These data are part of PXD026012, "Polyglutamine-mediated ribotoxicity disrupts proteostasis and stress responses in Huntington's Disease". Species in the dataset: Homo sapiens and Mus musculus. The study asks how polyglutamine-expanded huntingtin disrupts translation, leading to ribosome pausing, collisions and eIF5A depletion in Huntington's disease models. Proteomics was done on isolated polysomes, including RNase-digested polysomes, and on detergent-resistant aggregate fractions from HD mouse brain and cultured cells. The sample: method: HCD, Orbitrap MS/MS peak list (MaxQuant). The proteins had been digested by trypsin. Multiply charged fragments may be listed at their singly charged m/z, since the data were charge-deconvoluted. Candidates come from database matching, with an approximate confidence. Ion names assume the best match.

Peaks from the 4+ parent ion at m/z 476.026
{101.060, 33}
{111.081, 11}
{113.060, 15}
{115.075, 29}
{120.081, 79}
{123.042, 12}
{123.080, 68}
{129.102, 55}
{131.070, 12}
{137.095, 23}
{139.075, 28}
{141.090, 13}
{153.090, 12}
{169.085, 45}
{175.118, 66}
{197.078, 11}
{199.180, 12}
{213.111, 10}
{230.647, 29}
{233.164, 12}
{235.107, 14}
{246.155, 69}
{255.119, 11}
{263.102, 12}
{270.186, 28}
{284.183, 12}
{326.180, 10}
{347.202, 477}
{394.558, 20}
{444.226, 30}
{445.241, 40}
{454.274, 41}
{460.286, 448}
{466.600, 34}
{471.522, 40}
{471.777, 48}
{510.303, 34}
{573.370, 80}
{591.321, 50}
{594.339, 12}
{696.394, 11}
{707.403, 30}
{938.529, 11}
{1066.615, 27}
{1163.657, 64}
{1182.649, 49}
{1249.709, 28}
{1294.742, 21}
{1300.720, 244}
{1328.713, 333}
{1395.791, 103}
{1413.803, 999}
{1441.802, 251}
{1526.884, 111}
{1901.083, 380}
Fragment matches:
y1 +R: 175.118
y2 +A: 246.155
y3 +T: 347.202
y4 +I: 460.286
y4(2+): 230.647
b13: 1441.802
a13: 1413.803
precursor-H2O(4+): 471.522
precursor: 1901.083
internal LSPR: 454.274
precursor-H2O(4+) M+1: 471.777
Candidate: HLSPRRPLSPGKDITAR, probability 0.90
Modified residues: none
Theoretical neutral mass: 1900.0755 Da
Explained intensity: 60%
Bonds covered: 4 of 16
Protein match: Transcription factor HIVEP2 (Hivep2, Q3UHF7)
Location: 2094-2110
Protein's organism: Mus musculus
Order not fixed by the main ion series: H1-D13